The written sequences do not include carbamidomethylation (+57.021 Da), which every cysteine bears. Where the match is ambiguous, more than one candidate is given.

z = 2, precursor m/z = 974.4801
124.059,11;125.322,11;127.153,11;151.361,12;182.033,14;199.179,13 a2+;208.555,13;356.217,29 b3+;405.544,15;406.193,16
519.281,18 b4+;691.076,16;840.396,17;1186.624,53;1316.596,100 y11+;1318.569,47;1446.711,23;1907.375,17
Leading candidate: IIEYLPFDEAVDQMHK
Certainty: low, 60%
Alternatives: another sequence or form (low, 40%)
Precursor neutral mass: 1946.946 Da

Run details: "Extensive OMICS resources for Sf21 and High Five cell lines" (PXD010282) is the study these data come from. Organisms in this study: Spodoptera frugiperda and Trichoplusia ni. The sample: strain: High Five; material: cells; extract: tryptic peptides, high pH reversed-phase prefractionated; method: MaxQuant Andromeda peak list, HCD FTMS. Digested with trypsin. Multiply charged fragments may be listed at their singly charged m/z, since the data were charge-deconvoluted.